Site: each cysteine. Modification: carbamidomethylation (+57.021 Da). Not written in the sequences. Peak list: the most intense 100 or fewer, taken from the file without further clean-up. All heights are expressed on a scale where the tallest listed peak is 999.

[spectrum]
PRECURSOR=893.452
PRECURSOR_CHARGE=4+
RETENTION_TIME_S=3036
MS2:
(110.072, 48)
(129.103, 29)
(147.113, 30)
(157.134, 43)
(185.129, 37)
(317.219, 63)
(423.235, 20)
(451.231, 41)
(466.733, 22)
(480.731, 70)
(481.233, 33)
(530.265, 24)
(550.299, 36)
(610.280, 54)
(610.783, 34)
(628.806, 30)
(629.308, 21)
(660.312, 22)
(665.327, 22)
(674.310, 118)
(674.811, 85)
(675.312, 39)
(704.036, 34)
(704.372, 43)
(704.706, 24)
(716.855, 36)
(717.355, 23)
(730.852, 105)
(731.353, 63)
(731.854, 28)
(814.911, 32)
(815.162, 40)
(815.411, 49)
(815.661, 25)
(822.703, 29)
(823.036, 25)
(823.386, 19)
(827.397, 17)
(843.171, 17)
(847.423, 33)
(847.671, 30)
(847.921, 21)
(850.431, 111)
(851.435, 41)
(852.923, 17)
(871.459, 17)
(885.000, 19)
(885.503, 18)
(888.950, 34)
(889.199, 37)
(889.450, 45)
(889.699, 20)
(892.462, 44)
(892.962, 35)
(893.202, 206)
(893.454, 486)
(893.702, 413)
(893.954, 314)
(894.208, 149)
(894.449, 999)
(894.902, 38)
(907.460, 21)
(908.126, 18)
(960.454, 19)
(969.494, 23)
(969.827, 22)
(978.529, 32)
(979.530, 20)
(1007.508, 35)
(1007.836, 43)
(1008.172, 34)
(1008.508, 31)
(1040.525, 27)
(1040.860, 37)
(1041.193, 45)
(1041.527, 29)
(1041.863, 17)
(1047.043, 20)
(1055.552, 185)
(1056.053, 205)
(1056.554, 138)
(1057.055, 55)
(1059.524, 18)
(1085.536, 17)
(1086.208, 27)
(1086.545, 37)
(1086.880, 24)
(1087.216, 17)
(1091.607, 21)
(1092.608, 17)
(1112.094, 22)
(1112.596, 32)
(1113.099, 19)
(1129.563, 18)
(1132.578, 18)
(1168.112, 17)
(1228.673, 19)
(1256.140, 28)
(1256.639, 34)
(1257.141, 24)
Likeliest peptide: ALEHVDGTHVCQLPEDQKGNIHLKPSFSDGLK isolated at M+1 (90%)
Modified residues: only the fixed ones | Monoisotopic mass: 3568.7733 Da | Share of listed intensity explained: 70% | Bonds covered: 16 of 31 | Taxon: Homo sapiens | Precursor neutral mass: 3569.779 Da (M+1 peak)
Peak assignments:
mz,ion
147.113,y1
317.219,y3
850.431,y8
978.529,y9
1091.607,y10
1228.673,y11
1055.552,y19++
704.036,y19+++
1112.094,y20++
1256.140,y22++
1007.508,y27+++
1040.525,y28+++
1086.208,y29+++
814.911,y29++++
185.129,b2
451.231,b4
550.299,b5
665.327,b6
960.454,b9
480.731,b9++
1059.524,b10
530.265,b10++
610.280,b11++
674.310,b12++
730.852,b13++
907.460,b24+++
129.103,y1-H2O
1047.043,y19-NH3++
157.134,a2
423.235,a4
888.950,precursor-NH3++++
893.202,precursor++++
110.072,Imm-H
481.233,b9++ 13C
610.783,b11++ 13C
674.811,b12++ 13C
675.312,b12++ 13C2
704.372,y19+++ 13C
704.706,y19+++ 13C2
731.353,b13++ 13C
731.854,b13++ 13C2
815.162,y29++++ 13C
815.411,y29++++ 13C2
815.661,y29++++ 13C3
851.435,y8 13C
889.199,precursor-NH3++++ 13C
889.450,precursor-NH3++++ 13C2
889.699,precursor-NH3++++ 13C3
893.454,precursor++++ 13C
893.702,precursor++++ 13C2
893.954,precursor++++ 13C3
979.530,y9 13C
1007.836,y27+++ 13C
1008.172,y27+++ 13C2
1008.508,y27+++ 13C3
1040.860,y28+++ 13C
1041.193,y28+++ 13C2
1041.527,y28+++ 13C3
1056.053,y19++ 13C
1056.554,y19++ 13C2
1057.055,y19++ 13C3
1086.545,y29+++ 13C
1086.880,y29+++ 13C2
1087.216,y29+++ 13C3
1092.608,y10 13C
1112.596,y20++ 13C
1113.099,y20++ 13C2
1256.639,y22++ 13C
1257.141,y22++ 13C2

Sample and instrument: The origin of the sample is Homo sapiens. Recorded for this sample: material: bladder tissue; method: LC-MS/MS, Q Exactive HF. Peptides were generated by digestion with trypsin. Fragmented using HCD.